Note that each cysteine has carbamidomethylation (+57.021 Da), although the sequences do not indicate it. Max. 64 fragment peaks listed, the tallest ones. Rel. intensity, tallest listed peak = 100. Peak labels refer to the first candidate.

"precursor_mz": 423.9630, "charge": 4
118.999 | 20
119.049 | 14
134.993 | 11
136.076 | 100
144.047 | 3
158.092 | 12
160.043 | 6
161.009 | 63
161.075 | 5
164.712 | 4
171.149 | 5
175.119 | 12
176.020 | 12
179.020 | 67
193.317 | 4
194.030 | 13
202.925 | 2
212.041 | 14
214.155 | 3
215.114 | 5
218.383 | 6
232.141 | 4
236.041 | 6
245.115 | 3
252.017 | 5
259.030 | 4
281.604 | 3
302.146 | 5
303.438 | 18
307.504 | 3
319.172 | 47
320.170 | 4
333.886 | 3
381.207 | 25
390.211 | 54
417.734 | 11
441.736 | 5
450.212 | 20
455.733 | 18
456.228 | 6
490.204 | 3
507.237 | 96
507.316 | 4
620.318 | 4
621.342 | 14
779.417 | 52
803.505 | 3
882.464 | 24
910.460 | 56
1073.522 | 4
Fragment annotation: 175.119 -> y(1) +R, 232.141 -> y(2) +G, 319.172 -> y(3) +S, 450.212 -> y(4) +M, 507.237 -> y(5) +G, 620.318 -> y(6) +L, 621.342 -> b(5), 779.417 -> b(7) +TG, 390.211 -> b(7)^2, 910.460 -> b(8) +M, 455.733 -> b(8)^2, 1073.522 -> b(9) +Y, 158.092 -> y(1)-NH3, 215.114 -> y(2)-NH3, 302.146 -> y(3)-NH3, 490.204 -> y(5)-NH3, 245.115 -> y(5)-H2O^2, 381.207 -> b(7)-H2O^2, 882.464 -> a(8), 136.076 -> imm. Y
Sequence: LRHVDTGMYLGMSGR
Confidence: very strong, 99%
PTMs: none | Theoretical neutral mass: 1691.8236 Da | Error: -0.4 ppm | Share of listed intensity explained: 63% | Backbone bonds with an ion: 9 of 14 | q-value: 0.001 | Source protein: MIR domain-containing protein (Dvir\GJ11011, B4M4W7) | Protein positions: 153-167 | Order not fixed by the main ion series: L1-D5, T6-G7

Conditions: Derived from Drosophila virilis. Sample conditions: treatment: FLAG-only control pull-down; extract: anti-FLAG affinity purification, on-bead tryptic digest. Proteolysis: trypsin. Run on Q Exactive HF, fragmented with HCD.